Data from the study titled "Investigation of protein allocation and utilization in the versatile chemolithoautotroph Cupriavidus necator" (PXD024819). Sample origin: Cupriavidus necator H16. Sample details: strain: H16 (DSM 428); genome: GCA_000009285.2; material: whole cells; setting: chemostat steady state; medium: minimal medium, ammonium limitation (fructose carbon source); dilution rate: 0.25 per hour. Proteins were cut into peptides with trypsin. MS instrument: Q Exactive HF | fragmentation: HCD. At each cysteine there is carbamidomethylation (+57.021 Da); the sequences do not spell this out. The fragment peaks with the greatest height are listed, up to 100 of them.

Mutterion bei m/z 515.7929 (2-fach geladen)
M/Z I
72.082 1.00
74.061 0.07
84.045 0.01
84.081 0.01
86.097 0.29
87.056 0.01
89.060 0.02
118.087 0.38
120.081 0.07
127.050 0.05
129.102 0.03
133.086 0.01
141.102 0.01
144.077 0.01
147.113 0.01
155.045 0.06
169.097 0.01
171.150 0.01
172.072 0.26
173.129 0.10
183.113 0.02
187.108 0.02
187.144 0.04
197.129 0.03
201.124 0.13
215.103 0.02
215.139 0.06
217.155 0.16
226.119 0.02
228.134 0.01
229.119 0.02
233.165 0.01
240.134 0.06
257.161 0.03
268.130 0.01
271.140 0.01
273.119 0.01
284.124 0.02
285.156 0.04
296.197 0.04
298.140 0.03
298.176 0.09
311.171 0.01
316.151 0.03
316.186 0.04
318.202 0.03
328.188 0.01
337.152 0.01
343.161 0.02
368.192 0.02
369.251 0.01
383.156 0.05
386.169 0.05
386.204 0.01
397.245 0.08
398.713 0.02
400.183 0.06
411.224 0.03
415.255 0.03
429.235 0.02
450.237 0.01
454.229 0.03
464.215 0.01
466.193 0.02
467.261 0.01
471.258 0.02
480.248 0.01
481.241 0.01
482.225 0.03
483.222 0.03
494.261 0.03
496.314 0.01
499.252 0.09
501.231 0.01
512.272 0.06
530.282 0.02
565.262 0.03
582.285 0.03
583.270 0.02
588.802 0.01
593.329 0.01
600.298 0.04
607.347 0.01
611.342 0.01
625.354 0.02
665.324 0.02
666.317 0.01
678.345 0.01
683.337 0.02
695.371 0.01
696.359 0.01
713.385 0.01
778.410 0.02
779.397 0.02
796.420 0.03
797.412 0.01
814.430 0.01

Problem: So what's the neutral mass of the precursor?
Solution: Mass (neutral) 1029.571 Da, computed as (m/z − 1.00728) × 2.

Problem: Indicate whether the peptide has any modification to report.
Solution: No modifications to list.

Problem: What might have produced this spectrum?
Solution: GNIDVTLTVV (confidence 0.99)

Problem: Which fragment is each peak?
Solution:
m/z 72.082: imm V
m/z 74.061: imm T
m/z 86.097: imm L/I
m/z 87.056: imm N
m/z 118.087: y1
m/z 144.077: a2
m/z 155.045: b2-NH3
m/z 172.072: b2
m/z 173.129: internal VT-CO
m/z 183.113: internal VT-H2O
m/z 187.108: internal DV-CO
m/z 187.144: internal TL-CO
m/z 197.129: internal TL-H2O
m/z 201.124: internal VT
m/z 215.103: internal DV
m/z 215.139: internal TL
m/z 217.155: y2
m/z 228.134: internal NI
m/z 229.119: internal ID
m/z 257.161: a3
m/z 268.130: b3-NH3
m/z 285.156: b3
m/z 298.140: internal DVT-H2O
m/z 298.176: internal TLT-H2O
m/z 316.151: internal DVT
m/z 316.186: internal TLT
m/z 318.202: y3
m/z 328.188: internal IDV
m/z 343.161: internal NID
m/z 383.156: b4-NH3
m/z 400.183: b4
m/z 415.255: internal VTLT
m/z 429.235: internal IDVT
m/z 471.258: a5
m/z 481.241: b5-H2O
m/z 482.225: b5-NH3
m/z 499.252: b5
m/z 582.285: b6-H2O
m/z 583.270: b6-NH3
m/z 600.298: b6
m/z 695.371: b7-H2O
m/z 696.359: b7-NH3
m/z 713.385: b7
m/z 796.420: b8-H2O
m/z 797.412: b8-NH3
m/z 814.430: b8

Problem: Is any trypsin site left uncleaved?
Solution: The peptide contains none.

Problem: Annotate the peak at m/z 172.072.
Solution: m/z 172.072 is b2: the first 2 residues (GN), charge 1+.

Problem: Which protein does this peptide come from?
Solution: Organic hydroperoxide resistance protein (ohr, Q0K4W6), residues 131 to 140.

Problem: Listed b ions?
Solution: b2, b3, b4, b5, b6, b7 and b8.